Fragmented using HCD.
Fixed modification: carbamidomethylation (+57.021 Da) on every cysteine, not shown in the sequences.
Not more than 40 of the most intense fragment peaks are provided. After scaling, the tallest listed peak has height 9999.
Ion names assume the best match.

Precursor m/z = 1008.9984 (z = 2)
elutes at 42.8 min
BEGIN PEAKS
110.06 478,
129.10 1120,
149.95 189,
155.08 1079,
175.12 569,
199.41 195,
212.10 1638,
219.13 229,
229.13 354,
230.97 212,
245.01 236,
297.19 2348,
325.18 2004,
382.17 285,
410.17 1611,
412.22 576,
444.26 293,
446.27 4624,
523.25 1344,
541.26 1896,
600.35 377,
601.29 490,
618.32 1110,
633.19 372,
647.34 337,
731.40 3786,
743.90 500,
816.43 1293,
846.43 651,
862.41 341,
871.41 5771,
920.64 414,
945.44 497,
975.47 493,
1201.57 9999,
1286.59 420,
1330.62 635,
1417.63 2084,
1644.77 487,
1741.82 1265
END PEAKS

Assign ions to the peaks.
155.08 is int PG; 175.12 is y1; 212.10 is int PGG; 325.18 is int PGGL; 412.22 is int PGGLS; 446.27 is y4; 541.26 is int PGGLSE; 600.35 is b6; 601.29 is y11++; 618.32 is y6; 731.40 is y7; 816.43 is b8; 846.43 is y8; 862.41 is y17-H2O++; 871.41 is y17++; 975.47 is y9; 1201.57 is y11; 1286.59 is b12; 1330.62 is y12; 1417.63 is y13; 1644.77 is y16; 1741.82 is y17

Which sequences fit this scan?
KFPGGLSEPEEDIGDTAVR (0.99)

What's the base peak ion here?
The peak at m/z 1201.57 is assigned to y11, which represents the last 11 residues (PEEDIGDTAVR), charge 1+.

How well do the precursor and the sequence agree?
That is an error of +1.1 ppm, since the calculated m/z is 1008.9973.

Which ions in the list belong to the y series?
y1, y4, y6, y7, y8, y9, y11, y12, y13, y16 and y17.